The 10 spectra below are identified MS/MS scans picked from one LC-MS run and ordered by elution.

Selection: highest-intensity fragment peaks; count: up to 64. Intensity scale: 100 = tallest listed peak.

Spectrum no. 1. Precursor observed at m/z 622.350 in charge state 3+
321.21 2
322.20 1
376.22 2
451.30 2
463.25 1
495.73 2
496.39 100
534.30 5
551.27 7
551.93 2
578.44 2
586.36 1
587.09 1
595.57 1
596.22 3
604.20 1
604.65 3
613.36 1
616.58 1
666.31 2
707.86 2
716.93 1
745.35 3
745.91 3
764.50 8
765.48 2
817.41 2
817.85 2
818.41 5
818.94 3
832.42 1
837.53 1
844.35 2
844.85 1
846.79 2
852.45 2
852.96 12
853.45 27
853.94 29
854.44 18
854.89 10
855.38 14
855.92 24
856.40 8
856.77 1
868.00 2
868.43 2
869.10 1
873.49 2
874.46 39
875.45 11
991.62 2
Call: [TMTpro]-ASAPQDARPSEK[TMTpro], firm, 99%
Backbone bonds with an ion: 5 of 11
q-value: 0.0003
Interpreted peaks:
451.30  y1
764.50  y4
496.39  y6++
745.35  y11++
376.22  b1
534.30  b3
874.46  b6
551.27  b8++
707.86  b11++
765.48  y4 iso1
875.45  b6 iso1

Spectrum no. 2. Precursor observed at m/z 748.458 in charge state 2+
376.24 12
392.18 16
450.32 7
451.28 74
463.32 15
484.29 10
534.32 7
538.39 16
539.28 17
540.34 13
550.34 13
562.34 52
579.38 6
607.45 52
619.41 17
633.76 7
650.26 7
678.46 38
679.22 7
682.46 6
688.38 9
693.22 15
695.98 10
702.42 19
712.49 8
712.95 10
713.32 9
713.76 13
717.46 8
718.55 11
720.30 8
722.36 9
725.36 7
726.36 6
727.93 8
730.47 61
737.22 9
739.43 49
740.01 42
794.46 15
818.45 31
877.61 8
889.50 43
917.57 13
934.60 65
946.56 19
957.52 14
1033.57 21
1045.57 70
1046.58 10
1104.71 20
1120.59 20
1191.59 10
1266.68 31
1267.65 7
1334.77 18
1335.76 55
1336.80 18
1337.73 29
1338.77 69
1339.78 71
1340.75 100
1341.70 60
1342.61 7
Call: [TMTpro]-SAVGQAAGVK[TMTpro], firm, 99%
Backbone bonds with an ion: 8 of 9
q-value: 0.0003
Interpreted peaks:
451.28  y1
550.34  y2
607.45  y3
678.46  y4
877.61  y6
934.60  y7
1033.57  y8
1104.71  y9
392.18  b1
463.32  b2
562.34  b3
619.41  b4
818.45  b6
889.50  b7
946.56  b8
1045.57  b9
917.57  y7-NH3
534.32  a3
739.43  precursor-H2O++
1046.58  b9 iso1

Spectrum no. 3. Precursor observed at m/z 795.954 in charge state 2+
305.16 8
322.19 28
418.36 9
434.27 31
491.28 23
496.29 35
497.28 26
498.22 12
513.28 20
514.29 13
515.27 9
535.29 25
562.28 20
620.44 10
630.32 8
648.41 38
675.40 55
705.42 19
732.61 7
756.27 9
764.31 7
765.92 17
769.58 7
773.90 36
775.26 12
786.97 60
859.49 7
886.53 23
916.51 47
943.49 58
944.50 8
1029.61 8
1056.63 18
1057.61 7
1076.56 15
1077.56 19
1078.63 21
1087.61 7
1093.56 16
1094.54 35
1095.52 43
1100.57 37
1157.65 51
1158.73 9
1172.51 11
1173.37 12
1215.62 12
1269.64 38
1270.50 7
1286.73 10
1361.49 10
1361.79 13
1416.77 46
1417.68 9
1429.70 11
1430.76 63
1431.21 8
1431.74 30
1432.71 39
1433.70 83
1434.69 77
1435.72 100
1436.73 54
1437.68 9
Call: [TMTpro]-ETIGPATLTVER, firm, 99%
Backbone bonds with an ion: 6 of 11
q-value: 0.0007
Interpreted peaks:
886.53  y8
943.49  y9
1056.63  y10
1157.65  y11
434.27  b1
535.29  b2
648.41  b3
705.42  b4
1087.61  b8
1416.77  b11
630.32  b3-H2O
620.44  a3
786.97  precursor-H2O++
944.50  y9 iso1
1057.61  y10 iso1
1158.73  y11 iso1
1417.68  b11 iso1

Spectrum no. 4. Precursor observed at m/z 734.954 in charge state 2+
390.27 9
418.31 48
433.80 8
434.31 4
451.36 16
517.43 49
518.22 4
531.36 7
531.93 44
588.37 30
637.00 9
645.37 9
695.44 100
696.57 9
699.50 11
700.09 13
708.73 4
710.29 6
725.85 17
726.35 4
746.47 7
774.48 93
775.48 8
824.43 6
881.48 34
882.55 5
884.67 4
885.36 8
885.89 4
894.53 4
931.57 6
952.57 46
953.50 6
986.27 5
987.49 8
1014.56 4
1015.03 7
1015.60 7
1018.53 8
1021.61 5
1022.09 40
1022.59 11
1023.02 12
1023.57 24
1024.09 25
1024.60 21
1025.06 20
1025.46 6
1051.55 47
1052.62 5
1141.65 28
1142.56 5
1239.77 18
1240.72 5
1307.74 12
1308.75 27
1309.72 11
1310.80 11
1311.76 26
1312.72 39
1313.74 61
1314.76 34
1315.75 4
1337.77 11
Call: [TMTpro]-LVAGEPFK[TMTpro], firm, 99%
Backbone bonds with an ion: 6 of 7
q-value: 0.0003
Interpreted peaks:
451.36  y1
695.44  y3
824.43  y4
881.48  y5
952.57  y6
1051.55  y7
418.31  b1
517.43  b2
588.37  b3
645.37  b4
774.48  b5
1018.53  b7
434.31  y1-NH3
390.27  a1
746.47  a5
725.85  precursor-H2O++
696.57  y3 iso1
775.48  b5 iso1
882.55  y5 iso1
953.50  y6 iso1
1052.62  y7 iso1

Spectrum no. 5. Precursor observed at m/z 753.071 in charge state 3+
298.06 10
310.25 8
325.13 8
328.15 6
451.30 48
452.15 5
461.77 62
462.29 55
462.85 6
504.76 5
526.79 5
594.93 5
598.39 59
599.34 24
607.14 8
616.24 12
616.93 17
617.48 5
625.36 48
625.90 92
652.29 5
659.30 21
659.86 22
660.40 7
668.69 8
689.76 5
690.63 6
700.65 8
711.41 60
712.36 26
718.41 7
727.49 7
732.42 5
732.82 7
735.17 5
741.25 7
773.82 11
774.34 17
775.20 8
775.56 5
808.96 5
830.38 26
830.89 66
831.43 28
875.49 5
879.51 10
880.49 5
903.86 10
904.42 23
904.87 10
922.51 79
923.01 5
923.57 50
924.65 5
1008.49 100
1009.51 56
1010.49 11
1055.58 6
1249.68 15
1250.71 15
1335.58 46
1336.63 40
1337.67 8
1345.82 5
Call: [TMTpro]-DYGAPAEPTEPNLFK[TMTpro], firm, 99%
Backbone bonds with an ion: 6 of 14
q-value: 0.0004
Interpreted peaks:
451.30  y1
598.39  y2
711.41  y3
922.51  y5
461.77  y5++
1249.68  y8
625.36  y8++
689.76  y9++
879.51  b6
1008.49  b7
504.76  b7++
1335.58  b10
830.89  b13++
904.42  b14++
616.24  y8-H2O++
594.93  b9-H2O++
659.30  b10-H2O++
773.82  b12++ or y11++
452.15  y1 iso1
599.34  y2 iso1
712.36  y3 iso1
880.49  b6 iso1
1009.51  b7 iso1
1336.63  b10 iso1

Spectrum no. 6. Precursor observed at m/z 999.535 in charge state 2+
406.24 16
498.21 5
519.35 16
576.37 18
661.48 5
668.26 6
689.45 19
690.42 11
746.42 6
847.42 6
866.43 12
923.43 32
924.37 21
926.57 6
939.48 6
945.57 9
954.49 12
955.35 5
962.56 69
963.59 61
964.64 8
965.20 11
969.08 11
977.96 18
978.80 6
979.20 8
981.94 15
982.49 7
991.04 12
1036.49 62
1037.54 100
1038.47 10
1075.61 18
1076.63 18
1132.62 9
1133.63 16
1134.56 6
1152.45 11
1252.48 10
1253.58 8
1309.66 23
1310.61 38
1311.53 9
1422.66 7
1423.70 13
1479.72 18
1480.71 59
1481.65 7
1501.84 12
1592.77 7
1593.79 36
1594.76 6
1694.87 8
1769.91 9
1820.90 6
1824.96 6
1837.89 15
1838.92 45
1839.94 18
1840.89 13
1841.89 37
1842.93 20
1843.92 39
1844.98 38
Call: [TMTpro]-TIGLGTDIGPTGIC[Carbamidomethyl]YR, firm, 99%
Backbone bonds with an ion: 11 of 15
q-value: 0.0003
Interpreted peaks:
498.21  y3
668.26  y5
866.43  y7
923.43  y8
1036.49  y9
1252.48  y11
1309.66  y12
1422.66  y13
1479.72  y14
1592.77  y15
406.24  b1
519.35  b2
576.37  b3
689.45  b4
746.42  b5
847.42  b6
962.56  b7
1075.61  b8
1132.62  b9
1133.63  y10-H2O
661.48  a4
690.42  b4 iso1
924.37  y8 iso1
1253.58  y11 iso1

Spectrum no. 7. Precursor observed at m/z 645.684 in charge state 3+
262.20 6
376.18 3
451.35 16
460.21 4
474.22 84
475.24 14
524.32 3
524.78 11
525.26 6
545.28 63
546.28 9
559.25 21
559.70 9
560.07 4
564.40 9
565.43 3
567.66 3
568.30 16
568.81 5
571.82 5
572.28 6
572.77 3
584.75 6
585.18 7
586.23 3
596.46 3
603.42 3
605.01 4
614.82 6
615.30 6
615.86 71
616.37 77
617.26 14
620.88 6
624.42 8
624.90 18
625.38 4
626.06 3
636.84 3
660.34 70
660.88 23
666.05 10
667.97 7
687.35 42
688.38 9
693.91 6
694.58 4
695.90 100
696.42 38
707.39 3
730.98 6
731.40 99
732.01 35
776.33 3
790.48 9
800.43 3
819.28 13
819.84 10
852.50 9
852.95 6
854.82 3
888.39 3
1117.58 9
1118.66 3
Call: [TMTpro]-TLTGIEESLAAAPDSR, firm, 99%
Backbone bonds with an ion: 8 of 15
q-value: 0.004
Interpreted peaks:
262.20  y2
474.22  y4
545.28  y5
616.37  y6
687.35  y7
800.43  y8
790.48  b5
524.78  b7++
568.30  b8++
624.90  b9++
660.34  b10++
695.90  b11++
731.40  b12++
564.40  y11-H2O++
1117.58  b8-H2O
559.25  b8-H2O++
615.86  b9-H2O++
475.24  y4 iso1
546.28  y5 iso1
617.26  y6 iso1
688.38  y7 iso1
1118.66  b8-H2O iso1

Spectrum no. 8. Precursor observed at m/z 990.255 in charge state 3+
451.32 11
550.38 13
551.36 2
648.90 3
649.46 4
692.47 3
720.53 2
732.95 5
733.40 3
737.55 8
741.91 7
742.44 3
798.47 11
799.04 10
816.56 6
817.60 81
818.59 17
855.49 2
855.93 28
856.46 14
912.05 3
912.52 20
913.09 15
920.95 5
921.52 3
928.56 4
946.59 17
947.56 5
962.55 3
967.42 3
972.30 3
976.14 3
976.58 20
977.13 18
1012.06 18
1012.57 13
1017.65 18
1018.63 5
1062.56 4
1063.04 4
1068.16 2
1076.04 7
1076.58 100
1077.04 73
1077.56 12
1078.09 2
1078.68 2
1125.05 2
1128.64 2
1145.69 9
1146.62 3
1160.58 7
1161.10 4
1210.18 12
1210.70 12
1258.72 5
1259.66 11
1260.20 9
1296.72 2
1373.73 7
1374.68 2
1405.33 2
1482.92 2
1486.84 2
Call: [TMTpro]-K[TMTpro]PEGIYSVIDLQAEPAVVK[TMTpro], firm, 99%
Backbone bonds with an ion: 14 of 18
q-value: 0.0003
Interpreted peaks:
451.32  y1
550.38  y2
649.46  y3
720.53  y4
817.60  y5
946.59  y6
1017.65  y7
1145.69  y8
1258.72  y9
1373.73  y10
1486.84  y11
737.55  b1
1296.72  b6
648.90  b6++
692.47  b7++
1482.92  b8
741.91  b8++
798.47  b9++
855.93  b10++
912.52  b11++
976.58  b12++
1012.06  b13++
1076.58  b14++
1125.05  b15++
1160.58  b16++
1210.18  b17++
1259.66  b18++
928.56  y6-H2O
1128.64  y8-NH3
816.56  b2-H2O
551.36  y2 iso1
818.59  y5 iso1
947.56  y6 iso1
1018.63  y7 iso1
1146.62  y8 iso1
1374.68  y10 iso1

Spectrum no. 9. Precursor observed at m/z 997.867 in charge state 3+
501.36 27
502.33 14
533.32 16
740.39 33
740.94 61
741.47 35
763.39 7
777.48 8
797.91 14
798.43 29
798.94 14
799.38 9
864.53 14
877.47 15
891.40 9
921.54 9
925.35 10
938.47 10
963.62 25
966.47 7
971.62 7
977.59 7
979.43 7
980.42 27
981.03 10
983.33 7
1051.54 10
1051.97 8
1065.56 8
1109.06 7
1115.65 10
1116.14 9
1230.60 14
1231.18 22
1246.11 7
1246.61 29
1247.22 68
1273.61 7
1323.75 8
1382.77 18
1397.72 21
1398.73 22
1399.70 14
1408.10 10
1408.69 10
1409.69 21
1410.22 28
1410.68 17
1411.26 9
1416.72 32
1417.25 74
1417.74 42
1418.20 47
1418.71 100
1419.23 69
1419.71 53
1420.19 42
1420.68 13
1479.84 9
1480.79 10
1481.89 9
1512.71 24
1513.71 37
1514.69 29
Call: [TMTpro]-GGNPFSGFTLDDGK[TMTpro]VQFDQVVR, good, 90%
Backbone bonds with an ion: 10 of 21
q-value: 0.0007
Interpreted peaks:
501.36  y4
763.39  y6
891.40  y7
1479.84  y10
740.39  y10++
798.43  y11++
1230.60  y19++
533.32  b3
777.48  b5
864.53  b6
921.54  b7
1397.72  b11
1512.71  b12
1246.61  b18++
1409.69  b21++
1051.54  b8-NH3 or b15++
1398.73  b11 iso1

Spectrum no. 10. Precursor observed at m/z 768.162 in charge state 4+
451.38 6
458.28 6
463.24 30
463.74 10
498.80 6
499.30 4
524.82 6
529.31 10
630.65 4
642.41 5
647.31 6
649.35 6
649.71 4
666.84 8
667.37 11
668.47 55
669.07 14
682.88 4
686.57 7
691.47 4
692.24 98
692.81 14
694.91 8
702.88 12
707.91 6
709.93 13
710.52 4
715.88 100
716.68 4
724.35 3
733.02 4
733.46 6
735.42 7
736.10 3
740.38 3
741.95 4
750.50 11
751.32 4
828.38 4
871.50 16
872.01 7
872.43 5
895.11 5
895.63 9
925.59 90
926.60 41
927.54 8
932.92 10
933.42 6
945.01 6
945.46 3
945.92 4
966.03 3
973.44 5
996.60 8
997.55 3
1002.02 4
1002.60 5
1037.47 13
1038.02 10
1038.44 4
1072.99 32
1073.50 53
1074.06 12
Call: [TMTpro]-VSVDTLEGNLHSGQFGGAAPDALAALVR, good, 90%
Backbone bonds with an ion: 9 of 27
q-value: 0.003
Interpreted peaks:
458.28  y4
529.31  y5
642.41  y6
828.38  y8
925.59  y9
996.60  y10
666.84  b10++
871.50  b14++
945.01  b15++
1037.47  b18++
1073.50  b19++
463.24  a2 or y9++
926.60  y9 iso1
997.55  y10 iso1

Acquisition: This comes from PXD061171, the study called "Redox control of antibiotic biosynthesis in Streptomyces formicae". Source species: Streptomyces formicae. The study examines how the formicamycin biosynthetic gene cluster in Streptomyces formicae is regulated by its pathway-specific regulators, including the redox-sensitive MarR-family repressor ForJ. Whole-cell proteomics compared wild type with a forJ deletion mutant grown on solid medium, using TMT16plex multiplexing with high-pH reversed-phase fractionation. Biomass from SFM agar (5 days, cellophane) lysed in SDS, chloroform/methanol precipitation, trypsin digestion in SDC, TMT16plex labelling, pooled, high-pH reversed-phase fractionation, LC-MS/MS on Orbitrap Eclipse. Proteolysis: trypsin. Acquired on Orbitrap Eclipse with CID. Fragment masses are of low resolution, good to about 0.5 m/z.